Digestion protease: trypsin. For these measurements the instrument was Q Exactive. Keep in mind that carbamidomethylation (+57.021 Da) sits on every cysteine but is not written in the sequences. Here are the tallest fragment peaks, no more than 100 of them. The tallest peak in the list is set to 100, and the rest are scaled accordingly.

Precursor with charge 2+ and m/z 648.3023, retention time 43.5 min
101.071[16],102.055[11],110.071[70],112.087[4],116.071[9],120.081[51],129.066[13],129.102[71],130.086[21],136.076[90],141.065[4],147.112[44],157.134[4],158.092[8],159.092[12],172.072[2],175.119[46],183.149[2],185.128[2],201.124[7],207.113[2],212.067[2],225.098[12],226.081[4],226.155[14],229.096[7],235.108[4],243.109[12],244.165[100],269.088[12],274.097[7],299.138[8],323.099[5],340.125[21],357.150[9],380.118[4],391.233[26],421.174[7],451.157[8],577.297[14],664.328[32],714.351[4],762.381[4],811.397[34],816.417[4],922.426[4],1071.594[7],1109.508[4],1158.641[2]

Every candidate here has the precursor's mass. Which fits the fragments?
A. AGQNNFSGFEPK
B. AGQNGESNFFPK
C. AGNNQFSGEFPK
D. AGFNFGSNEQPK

C fits best. Tally of matched b and y ions: 6 for A, 4 for B, 9 for C and 3 for D.

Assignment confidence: 99%
Annotation: y1 147.112, y2 244.165, y3 391.233, y5 577.297, y6 664.328, y7 811.397, b2 129.066, b3 243.109, b4 357.150, y1-H2O 129.102, y1-NH3 130.086, y2-H2O 226.155, y8-NH3 922.426, b3-H2O 225.098, b3-NH3 226.081, b4-NH3 340.125, a2 101.071, internal GN 172.072, internal FS-CO 207.113, internal FS 235.108, internal FSGE 421.174, Imm-E 102.055, Imm-F 120.081